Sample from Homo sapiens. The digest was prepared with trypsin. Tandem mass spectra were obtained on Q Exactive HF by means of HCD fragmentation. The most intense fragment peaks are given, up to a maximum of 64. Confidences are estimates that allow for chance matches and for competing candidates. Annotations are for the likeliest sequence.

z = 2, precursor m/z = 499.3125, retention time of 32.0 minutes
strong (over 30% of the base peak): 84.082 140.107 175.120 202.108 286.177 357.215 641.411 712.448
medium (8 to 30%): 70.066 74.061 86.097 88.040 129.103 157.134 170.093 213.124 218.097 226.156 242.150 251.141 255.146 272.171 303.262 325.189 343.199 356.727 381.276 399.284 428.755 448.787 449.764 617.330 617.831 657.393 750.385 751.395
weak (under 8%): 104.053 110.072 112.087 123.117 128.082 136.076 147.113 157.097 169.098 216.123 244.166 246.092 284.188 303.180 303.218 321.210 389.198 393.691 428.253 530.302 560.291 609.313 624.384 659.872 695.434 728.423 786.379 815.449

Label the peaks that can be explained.
ion	m/z
imm. P	70.07
a1	74.06
imm. K-NH3	84.08
imm. L/I	86.10
imm. R-NH3	112.09
y1	175.12
b2	286.18
y2	303.18
y5++	321.21
y6++	356.73
b3	357.22
y7++	448.79
y5-NH3	624.38
y5	641.41
y6	712.45

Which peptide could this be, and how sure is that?
TK[Propionyl]APKIQR
How sure: fairly confident
Alternatives: none

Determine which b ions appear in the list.
b2 and b3.

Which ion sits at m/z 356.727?
Peak at m/z 356.727, assigned y6++: the last 6 residues (APKIQR), charge 2+.

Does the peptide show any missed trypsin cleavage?
The peptide has 1, after K5.